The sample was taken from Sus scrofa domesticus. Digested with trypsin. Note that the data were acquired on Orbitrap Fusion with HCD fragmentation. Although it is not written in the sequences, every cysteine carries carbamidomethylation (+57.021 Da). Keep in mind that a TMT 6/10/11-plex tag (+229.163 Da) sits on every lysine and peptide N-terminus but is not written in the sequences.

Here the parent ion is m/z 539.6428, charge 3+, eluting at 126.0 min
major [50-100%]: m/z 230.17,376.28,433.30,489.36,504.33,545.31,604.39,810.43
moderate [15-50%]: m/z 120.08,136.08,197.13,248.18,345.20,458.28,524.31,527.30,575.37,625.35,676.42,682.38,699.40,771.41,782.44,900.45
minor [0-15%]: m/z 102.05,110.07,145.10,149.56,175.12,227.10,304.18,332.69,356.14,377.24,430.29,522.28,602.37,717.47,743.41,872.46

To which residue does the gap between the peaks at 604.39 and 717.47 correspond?
The step is 113.08; leucine or isoleucine (L/I) has residue mass 113.08 and matches it.

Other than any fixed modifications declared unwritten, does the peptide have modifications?
No, none.

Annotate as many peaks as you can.
376.28: y1 +K | 489.36: y2 +L | 604.39: y3 +D | 717.47: y4 +I | 345.20: b1 +D | 458.28: b2 +I | 545.31: b3 +S | 771.41: b5 +PE | 900.45: b6 +E | 527.30: b3-H2O | 430.29: a2 | 743.41: a5 | 872.46: a6 | 356.14: int(PEE) | 102.05: Imm-E | 230.17: intact tag

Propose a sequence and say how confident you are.
DISPEEIDLK
P(correct): 99%

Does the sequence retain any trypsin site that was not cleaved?
Missed cleavages: none.